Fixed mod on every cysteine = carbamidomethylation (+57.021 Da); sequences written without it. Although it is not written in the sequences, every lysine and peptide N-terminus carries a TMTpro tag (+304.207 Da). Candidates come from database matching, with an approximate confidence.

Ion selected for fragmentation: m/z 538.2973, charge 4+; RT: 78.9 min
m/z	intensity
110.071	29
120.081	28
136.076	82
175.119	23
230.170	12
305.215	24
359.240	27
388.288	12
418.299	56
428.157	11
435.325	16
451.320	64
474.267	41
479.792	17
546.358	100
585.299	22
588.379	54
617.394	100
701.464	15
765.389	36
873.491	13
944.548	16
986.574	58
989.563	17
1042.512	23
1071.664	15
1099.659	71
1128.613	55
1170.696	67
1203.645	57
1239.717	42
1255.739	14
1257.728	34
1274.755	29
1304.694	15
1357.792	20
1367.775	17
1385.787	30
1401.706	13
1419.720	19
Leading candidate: REPWLLASQYQDAIR
How sure: confident, 99%
Modifications: only the fixed ones | Monoisotopic mass: 2149.1605 Da | Intensity explained: 45% | Bonds covered: 9 of 14 | Measured neutral mass: 2149.160 Da
Explained peaks: 136.076 [imm. Y]; 175.119 [y1]; 305.215 [intact tag]; 359.240 [y3]; 474.267 [y4]; 585.299 [y5-NH3]; 765.389 [y6]; 873.491 [b4]; 986.574 [b5]; 1071.664 [a6]; 1099.659 [b6]; 1170.696 [b7]; 1239.717 [b8-H2O]; 1257.728 [b8]; 1357.792 [a9]; 1367.775 [b9-H2O]; 1385.787 [b9]

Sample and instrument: The sample comes from Rattus norvegicus. Digestion: trypsin. The peptides were measured on Q Exactive HF.